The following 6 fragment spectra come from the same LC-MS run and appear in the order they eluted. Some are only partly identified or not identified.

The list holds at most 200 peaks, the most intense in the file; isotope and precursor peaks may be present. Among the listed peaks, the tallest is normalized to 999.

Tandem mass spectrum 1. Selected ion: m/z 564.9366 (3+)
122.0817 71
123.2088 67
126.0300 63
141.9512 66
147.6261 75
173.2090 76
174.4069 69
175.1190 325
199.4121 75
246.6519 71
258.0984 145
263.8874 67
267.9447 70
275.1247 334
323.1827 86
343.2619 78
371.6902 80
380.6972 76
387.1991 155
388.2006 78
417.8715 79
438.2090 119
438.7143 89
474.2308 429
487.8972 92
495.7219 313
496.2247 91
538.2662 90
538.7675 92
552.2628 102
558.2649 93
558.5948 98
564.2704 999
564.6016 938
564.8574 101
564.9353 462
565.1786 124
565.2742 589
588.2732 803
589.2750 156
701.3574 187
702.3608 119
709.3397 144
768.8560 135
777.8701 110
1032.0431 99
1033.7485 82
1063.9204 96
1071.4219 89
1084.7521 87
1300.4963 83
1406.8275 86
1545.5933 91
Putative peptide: HHKK[GG]DDDLNSPDR at M+2, probability 0.65; alternatively HHK[GG]KDDDLNSPDR at M+2, probability 0.30
The fragments leave the site open.
Neutral mass: 1691.788 Da (M+2 peak)
Ions assigned under the best match: y1+ (175.1190); b2+ (275.1247); b4++ (323.1827); b5-H2O++ (371.6902); b5++ (380.6972); y3+ (387.1991); y3+ 13C (388.2006); b6++ (438.2090); b6++ 13C (438.7143); y4+ (474.2308); b7++ (495.7219); b7++ 13C (496.2247); b8++ (552.2628); p-H2O+++ (558.2649); p-H2O+++ 13C (558.5948); p+++ (564.2704); p+++ 13C (564.6016); p+++ 13C2 (564.9353); p+++ 13C3 (565.2742); y5+ (588.2732); y5+ 13C (589.2750); y6+ (701.3574); y6+ 13C (702.3608); y12-NH3++ (768.8560)

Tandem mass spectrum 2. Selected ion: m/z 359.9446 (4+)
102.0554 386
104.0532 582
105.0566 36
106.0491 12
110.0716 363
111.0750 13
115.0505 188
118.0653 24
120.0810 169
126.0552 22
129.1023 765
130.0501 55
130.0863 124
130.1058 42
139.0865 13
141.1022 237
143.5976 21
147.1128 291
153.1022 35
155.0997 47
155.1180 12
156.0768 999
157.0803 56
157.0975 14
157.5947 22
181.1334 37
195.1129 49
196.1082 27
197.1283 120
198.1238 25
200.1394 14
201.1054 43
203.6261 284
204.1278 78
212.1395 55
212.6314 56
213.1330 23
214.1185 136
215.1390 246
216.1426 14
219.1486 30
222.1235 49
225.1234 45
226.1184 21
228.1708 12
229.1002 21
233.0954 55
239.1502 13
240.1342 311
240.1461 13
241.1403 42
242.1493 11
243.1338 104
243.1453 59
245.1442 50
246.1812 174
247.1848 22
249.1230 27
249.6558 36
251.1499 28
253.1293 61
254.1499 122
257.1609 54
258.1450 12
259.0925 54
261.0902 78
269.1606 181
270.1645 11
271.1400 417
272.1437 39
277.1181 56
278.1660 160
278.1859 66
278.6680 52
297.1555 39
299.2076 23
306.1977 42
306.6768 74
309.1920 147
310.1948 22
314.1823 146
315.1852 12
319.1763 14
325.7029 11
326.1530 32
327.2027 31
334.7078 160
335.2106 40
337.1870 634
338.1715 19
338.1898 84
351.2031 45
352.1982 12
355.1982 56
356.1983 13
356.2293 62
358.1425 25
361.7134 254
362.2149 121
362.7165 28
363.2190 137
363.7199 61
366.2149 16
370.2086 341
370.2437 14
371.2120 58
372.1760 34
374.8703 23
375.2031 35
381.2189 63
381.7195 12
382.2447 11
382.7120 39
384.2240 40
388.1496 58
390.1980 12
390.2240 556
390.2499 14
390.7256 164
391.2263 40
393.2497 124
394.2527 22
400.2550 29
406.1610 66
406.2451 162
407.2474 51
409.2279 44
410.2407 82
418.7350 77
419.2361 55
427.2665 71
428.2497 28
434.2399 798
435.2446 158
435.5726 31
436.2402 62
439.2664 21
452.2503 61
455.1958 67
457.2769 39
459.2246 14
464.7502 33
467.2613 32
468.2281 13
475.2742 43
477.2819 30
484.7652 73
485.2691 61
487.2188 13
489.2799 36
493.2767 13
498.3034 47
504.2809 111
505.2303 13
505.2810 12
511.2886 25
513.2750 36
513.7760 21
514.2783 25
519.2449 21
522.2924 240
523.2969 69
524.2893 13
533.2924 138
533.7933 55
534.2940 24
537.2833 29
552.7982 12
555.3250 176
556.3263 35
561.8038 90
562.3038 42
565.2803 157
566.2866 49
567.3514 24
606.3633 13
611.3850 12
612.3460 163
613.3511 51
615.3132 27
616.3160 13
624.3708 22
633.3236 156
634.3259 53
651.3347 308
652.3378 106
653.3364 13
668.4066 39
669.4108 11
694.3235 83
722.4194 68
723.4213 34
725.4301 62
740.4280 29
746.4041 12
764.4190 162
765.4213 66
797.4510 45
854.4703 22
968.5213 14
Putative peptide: EKPPMELK[GG]TLH, probability 0.99
Mass error: -0.0 ppm
Neutral mass: 1435.749 Da
Ions assigned: a1+ (102.0554); immonium M (104.0532); immonium M 13C (105.0566); immonium H (110.0716); immonium H 13C (111.0750); y1+ (156.0768); y1+ 13C (157.0803); b2-H2O+ (240.1342); b2-H2O+ 13C (241.1403); y2-H2O+ (251.1499); b2+ (258.1450); y2+ (269.1606); y2+ 13C (270.1645); y4++ (306.6768); internal PPM (326.1530); a3+ (327.2027); b3-H2O+ (337.1870); b3-NH3+ (338.1715); b3-H2O+ 13C (338.1898); y3-H2O+ (352.1982); b3+ (355.1982); b3+ 13C (356.1983); internal PME (358.1425); y5++ (363.2190); y5++ 13C (363.7199); y3+ (370.2086); y3+ 13C (371.2120); y6-H2O++ (418.7350); y6-H2O++ 13C (419.2361); b4-H2O+ (434.2399); b4-H2O+ 13C (435.2446); internal LK[GG]T-H2O (439.2664); b4+ (452.2503); internal PPME (455.1958); internal LK[GG]T (457.2769); internal ELK[GG]-H2O (467.2613); internal ELK[GG] (485.2691); b5-H2O+ (565.2803); b5-H2O+ 13C (566.2866); y4+ (612.3460); y4+ 13C (613.3511); internal MELK[GG] (616.3160); b6-H2O+ (694.3235); y5+ (725.4301); y6+ (854.4703)

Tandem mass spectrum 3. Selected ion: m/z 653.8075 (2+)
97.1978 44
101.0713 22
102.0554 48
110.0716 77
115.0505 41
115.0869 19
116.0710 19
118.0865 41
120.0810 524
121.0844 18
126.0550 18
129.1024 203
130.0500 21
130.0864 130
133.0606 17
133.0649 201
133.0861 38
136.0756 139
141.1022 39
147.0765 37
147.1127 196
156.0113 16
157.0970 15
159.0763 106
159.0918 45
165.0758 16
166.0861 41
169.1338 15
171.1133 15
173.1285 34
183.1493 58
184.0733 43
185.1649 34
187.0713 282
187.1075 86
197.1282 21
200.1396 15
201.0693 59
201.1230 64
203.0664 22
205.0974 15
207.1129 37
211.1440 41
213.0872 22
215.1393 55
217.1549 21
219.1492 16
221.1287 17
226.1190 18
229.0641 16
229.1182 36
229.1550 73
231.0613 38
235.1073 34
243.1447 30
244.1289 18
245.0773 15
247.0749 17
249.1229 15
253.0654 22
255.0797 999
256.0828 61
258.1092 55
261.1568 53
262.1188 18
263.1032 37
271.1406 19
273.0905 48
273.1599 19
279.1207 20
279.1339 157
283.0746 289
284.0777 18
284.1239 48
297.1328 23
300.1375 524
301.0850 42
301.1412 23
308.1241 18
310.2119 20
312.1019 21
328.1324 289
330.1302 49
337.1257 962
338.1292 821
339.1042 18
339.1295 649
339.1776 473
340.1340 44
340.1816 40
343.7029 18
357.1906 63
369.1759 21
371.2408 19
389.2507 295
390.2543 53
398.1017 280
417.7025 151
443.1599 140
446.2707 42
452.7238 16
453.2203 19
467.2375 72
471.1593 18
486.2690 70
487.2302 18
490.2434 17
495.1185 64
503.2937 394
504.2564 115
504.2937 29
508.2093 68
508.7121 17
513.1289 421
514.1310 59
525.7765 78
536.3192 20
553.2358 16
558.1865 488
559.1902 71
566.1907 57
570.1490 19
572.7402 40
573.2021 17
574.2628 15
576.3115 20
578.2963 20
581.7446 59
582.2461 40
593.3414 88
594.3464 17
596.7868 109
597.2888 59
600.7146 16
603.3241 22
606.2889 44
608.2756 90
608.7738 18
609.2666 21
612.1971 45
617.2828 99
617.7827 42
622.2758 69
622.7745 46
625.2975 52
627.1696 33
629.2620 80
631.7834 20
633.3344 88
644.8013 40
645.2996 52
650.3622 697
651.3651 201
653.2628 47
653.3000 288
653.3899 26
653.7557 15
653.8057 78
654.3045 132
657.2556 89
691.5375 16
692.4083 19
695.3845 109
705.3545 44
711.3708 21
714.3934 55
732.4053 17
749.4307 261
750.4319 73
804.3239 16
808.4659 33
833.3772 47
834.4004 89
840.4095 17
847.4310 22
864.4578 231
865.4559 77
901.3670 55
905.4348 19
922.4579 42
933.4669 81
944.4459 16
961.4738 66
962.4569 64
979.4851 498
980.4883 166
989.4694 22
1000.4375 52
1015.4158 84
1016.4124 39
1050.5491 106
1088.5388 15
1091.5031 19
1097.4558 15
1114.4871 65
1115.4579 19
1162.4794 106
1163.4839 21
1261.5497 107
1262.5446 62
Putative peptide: C[Nethylmaleimide]VDDVFNK[GG]K, probability 0.99
Mass error: -1.4 ppm
Neutral mass: 1305.600 Da
Ions assigned: immonium F (120.0810); immonium F 13C (121.0844); y1-H2O+ (129.1024); y1-NH3+ (130.0864); y1+ (147.1127); a1+ (201.0693); a2+ (300.1375); a2+ 13C (301.1412); b2+ (328.1324); internal VDD (330.1302); y2-H2O+ (371.2408); y2+ (389.2507); y2+ 13C (390.2543); b3+ (443.1599); y3-NH3+ (486.2690); y7++ (490.2434); y3+ (503.2937); internal FNK[GG] (504.2564); y3+ 13C (504.2937); b4+ (558.1865); b4+ 13C (559.1902); internal VFNK[GG] (603.3241); a5+ (629.2620); y4-NH3+ (633.3344); p-H2O++ (644.8013); p-NH3++ (645.2996); y4+ (650.3622); y4+ 13C (651.3651); p++ (653.8057); b5+ (657.2556); y5-NH3+ (732.4053); y5+ (749.4307); y5+ 13C (750.4319); b6+ (804.3239); y6-NH3+ (847.4310); y6+ (864.4578); y6+ 13C (865.4559); y7-H2O+ (961.4738); y7-NH3+ (962.4569); y7+ (979.4851); y7+ 13C (980.4883)

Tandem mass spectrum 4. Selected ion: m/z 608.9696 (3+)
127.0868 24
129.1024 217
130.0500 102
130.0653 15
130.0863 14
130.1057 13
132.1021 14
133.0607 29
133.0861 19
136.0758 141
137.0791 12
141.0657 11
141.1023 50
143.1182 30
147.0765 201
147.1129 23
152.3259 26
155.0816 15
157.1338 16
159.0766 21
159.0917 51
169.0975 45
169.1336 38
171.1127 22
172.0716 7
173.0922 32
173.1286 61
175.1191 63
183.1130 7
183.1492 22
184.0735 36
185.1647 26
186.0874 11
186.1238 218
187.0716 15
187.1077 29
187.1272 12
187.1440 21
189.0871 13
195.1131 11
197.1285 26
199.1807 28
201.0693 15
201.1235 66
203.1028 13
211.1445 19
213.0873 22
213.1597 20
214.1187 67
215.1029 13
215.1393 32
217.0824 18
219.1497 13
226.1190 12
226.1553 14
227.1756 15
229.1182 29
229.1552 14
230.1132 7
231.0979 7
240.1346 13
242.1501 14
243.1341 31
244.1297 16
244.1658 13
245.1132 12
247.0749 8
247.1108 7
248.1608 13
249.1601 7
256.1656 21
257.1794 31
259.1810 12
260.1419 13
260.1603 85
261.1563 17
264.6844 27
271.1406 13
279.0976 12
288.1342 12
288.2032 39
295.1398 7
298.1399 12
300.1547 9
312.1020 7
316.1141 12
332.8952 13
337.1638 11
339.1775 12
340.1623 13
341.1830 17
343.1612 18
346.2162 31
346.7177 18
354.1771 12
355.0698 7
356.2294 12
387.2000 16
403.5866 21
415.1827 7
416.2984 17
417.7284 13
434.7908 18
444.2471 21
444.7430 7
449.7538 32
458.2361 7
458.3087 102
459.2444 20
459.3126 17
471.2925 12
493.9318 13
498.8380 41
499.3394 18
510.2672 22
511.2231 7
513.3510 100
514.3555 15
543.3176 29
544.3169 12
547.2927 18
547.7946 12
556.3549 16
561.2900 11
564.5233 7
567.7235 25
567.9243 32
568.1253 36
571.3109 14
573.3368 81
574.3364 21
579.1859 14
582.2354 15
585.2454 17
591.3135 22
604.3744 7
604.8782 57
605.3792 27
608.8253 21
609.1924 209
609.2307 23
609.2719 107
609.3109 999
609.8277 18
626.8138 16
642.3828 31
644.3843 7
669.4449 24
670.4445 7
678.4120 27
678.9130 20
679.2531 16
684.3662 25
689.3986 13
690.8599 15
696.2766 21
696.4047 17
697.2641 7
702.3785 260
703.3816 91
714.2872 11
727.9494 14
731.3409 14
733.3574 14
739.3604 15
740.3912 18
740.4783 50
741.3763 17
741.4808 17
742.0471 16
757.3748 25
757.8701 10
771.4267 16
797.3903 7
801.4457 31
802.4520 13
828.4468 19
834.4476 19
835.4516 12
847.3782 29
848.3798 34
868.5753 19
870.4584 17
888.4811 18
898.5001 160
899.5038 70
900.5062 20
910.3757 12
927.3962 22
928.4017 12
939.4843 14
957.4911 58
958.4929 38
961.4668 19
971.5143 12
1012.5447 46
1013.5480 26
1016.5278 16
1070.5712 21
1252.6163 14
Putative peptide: NVEC[Nethylmaleimide]K[GG]NPVEDGILR, probability 0.99
Mass error: +1.8 ppm
Neutral mass: 1823.887 Da
Ions assigned: y1+ (175.1191); a2+ (186.1238); a2+ 13C (187.1272); b2+ (214.1187); y2+ (288.2032); b3+ (343.1612); internal EDGI (415.1827); y8++ (449.7538); y4+ (458.3087); y4+ 13C (459.3126); y5+ (573.3368); y5+ 13C (574.3364); internal C[Nethylmaleimide]K[GG]N (585.2454); y6-H2O+ (684.3662); y6+ (702.3785); y6+ 13C (703.3816); internal EC[Nethylmaleimide]K[GG]N (714.2872); y11-NH3++ (733.3574); y12-H2O++ (797.3903); y7+ (801.4457); y7+ 13C (802.4520); y8+ (898.5001); y8+ 13C (899.5038); y8+ 13C2 (900.5062); b6-NH3+ (910.3757); b6+ (927.3962); b6+ 13C (928.4017); y9+ (1012.5447); y9+ 13C (1013.5480)

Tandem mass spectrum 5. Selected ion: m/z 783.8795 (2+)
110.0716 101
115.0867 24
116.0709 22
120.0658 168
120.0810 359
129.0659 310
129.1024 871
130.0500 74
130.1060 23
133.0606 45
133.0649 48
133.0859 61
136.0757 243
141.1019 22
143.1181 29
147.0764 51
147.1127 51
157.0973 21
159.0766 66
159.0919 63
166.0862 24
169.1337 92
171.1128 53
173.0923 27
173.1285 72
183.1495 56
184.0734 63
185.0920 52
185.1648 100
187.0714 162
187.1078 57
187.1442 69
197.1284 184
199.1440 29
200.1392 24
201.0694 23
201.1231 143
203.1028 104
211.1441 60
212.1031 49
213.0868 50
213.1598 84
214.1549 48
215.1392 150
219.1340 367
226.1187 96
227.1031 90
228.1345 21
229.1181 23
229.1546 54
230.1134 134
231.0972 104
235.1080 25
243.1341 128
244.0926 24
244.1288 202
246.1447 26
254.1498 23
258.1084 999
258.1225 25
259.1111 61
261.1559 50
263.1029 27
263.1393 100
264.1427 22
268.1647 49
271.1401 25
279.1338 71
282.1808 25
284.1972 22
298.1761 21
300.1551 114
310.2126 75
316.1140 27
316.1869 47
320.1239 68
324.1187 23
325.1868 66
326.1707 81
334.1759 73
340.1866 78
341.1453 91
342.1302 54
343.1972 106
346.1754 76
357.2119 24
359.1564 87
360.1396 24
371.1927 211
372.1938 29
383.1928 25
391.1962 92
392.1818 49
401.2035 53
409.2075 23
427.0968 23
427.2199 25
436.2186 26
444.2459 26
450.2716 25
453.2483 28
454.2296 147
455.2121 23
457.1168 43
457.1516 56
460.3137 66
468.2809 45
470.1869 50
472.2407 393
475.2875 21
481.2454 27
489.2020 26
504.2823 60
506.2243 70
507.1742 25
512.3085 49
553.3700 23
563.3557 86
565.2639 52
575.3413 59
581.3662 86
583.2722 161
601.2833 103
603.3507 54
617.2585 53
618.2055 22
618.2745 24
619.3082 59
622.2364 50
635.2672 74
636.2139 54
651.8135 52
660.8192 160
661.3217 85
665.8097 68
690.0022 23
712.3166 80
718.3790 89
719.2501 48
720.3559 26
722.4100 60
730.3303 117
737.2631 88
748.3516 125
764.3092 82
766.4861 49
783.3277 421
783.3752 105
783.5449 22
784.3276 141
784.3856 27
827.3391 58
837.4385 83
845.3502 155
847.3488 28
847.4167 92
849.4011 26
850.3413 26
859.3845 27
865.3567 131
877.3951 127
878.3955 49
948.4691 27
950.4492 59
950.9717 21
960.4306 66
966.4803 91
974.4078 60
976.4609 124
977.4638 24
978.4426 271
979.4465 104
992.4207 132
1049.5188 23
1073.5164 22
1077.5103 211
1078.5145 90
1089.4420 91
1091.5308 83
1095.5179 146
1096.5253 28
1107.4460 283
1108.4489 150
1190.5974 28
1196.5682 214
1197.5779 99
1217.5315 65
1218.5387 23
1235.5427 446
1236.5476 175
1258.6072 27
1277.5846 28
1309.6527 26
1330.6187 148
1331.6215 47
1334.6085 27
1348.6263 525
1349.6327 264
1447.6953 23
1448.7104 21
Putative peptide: AGELTEEDFDKIVT, probability 0.99
Mass error: -1.0 ppm
Neutral mass: 1565.744 Da
Ions assigned: y1+ (120.0658); immonium F (120.0810); b2+ (129.0659); internal GE-CO (159.0766); internal IV-CO (185.1648); internal GE (187.0714); internal LT-CO (187.1442); internal LT-H2O (197.1284); y2-H2O+ (201.1231); internal TE-CO (203.1028); internal TE-H2O (213.0868); internal IV (213.1598); internal LT (215.1392); y2+ (219.1340); a3+ (230.1134); internal TE (231.0972); internal DF-CO (235.1080); internal EL (243.1341); internal DK (244.1288); b3+ (258.1084); b3+ 13C (259.1111); internal DF (263.1029); internal GEL (300.1551); internal TEE-H2O (342.1302); a4+ (343.1972); internal DKI (357.2119); internal TEE (360.1396); b4+ (371.1927); b4+ 13C (372.1938); internal FDK (391.1962); internal GELT (401.2035); a5+ (444.2459); b5-H2O+ (454.2296); y4+ (460.3137); b5+ (472.2407); internal FDKI (504.2823); internal DFDK (506.2243); internal EDFD (507.1742); y5+ (575.3413); b6-H2O+ (583.2722); b6+ (601.2833); b11++ (618.2745); b12-H2O++ (665.8097); b7-H2O+ (712.3166); y6+ (722.4100); b7+ (730.3303); b8-H2O+ (827.3391); y7+ (837.4385); b8+ (845.3502); y8-H2O+ (948.4691); y8+ (966.4803); b9-H2O+ (974.4078); b9+ (992.4207); y9-H2O+ (1077.5103); y9-H2O+ 13C (1078.5145); b10-H2O+ (1089.4420); y9+ (1095.5179); y9+ 13C (1096.5253); b10+ (1107.4460); b10+ 13C (1108.4489); y10+ (1196.5682); y10+ 13C (1197.5779); b11-H2O+ (1217.5315); b11-H2O+ 13C (1218.5387); b11+ (1235.5427); b11+ 13C (1236.5476); y11+ (1309.6527); b12-H2O+ (1330.6187); b12-H2O+ 13C (1331.6215); b12+ (1348.6263); b12+ 13C (1349.6327); b13+ (1447.6953); b13+ 13C (1448.7104)

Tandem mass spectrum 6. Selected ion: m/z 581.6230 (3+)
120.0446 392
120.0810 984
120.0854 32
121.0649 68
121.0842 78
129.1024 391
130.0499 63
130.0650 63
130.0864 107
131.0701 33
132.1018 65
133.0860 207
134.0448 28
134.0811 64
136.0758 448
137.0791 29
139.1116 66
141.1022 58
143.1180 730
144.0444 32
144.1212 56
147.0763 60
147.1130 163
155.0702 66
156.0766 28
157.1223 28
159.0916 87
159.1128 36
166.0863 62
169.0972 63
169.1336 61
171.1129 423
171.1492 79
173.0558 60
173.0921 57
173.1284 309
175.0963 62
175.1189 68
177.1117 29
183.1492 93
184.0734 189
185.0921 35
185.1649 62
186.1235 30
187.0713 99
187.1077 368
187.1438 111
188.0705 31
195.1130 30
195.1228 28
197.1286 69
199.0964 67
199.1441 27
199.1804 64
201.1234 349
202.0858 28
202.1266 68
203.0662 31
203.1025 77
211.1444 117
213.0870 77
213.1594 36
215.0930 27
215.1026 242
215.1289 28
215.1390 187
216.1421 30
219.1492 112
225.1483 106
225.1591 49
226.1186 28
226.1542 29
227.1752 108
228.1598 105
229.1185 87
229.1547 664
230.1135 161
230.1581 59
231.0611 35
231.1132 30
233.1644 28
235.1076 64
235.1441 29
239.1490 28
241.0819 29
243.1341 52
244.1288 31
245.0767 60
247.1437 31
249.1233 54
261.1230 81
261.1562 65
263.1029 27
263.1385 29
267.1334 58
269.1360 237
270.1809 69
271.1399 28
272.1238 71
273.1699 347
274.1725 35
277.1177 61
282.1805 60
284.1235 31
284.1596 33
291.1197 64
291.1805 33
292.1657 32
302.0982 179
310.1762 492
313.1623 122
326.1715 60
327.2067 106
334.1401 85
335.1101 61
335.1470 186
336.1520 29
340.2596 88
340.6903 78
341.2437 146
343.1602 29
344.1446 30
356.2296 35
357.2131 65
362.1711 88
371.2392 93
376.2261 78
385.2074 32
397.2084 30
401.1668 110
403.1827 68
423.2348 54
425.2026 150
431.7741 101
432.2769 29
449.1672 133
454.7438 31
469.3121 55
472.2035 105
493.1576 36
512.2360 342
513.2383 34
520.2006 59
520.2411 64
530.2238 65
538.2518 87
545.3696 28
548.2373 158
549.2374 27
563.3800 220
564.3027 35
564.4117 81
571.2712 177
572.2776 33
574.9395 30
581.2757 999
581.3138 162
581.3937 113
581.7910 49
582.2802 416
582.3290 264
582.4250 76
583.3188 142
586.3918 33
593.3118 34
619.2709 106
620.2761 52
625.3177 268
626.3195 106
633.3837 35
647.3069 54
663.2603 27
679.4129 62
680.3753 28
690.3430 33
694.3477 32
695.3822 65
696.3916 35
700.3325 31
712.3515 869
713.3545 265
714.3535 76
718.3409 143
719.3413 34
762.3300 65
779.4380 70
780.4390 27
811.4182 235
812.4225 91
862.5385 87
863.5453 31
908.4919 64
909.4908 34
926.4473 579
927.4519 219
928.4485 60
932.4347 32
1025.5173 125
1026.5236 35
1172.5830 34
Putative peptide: AVVDGEFVDVSLSDYK, probability 0.99
Mass error: +3.5 ppm
Neutral mass: 1741.847 Da
Ions assigned: immonium F (120.0810); immonium F 13C (121.0842); y1-H2O+ (129.1024); y1-NH3+ (130.0864); immonium Y (136.0758); immonium Y 13C (137.0791); a2+ (143.1180); a2+ 13C (144.1212); y2-NH3++ (147.0763); y1+ (147.1130); b2+ (171.1129); b3+ (270.1809); internal VDG (272.1238); y2-H2O+ (292.1657); internal DGE (302.0982); y2+ (310.1762); y5++ (313.1623); internal GEF (334.1401); a4+ (357.2131); internal FVD (362.1711); b4+ (385.2074); y7-H2O++ (397.2084); internal VDGE (401.1668); internal SLSD (403.1827); y3+ (425.2026); internal DGEF (449.1672); y4+ (512.2360); y4+ 13C (513.2383); b6+ (571.2712); b6+ 13C (572.2776); y5+ (625.3177); y5+ 13C (626.3195); a7+ (690.3430); y6-H2O+ (694.3477); b7-H2O+ (700.3325); y6+ (712.3515); y6+ 13C (713.3545); y6+ 13C2 (714.3535); b7+ (718.3409); b7+ 13C (719.3413); y7+ (811.4182); y7+ 13C (812.4225); y8+ (926.4473); y8+ 13C (927.4519); y8+ 13C2 (928.4485); b9+ (932.4347); y9+ (1025.5173); y9+ 13C (1026.5236); y10+ (1172.5830)

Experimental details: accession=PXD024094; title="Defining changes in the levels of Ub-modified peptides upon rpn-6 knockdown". This sample is of Caenorhabditis elegans origin. Worms lysed in urea, trypsin digested, diGly (K-ε-GG) antibody enrichment of Ub-peptides, C18 StageTip cleanup, label-free LC-MS/MS on Q Exactive Plus. Recorded for this sample: material: whole worms; genotype: wild type; time: day 5 of adulthood; extract: diGly (K-ε-GG) peptide enrichment; treatment: rpn-6 RNAi. Digested with trypsin. Peptides were fragmented with HCD.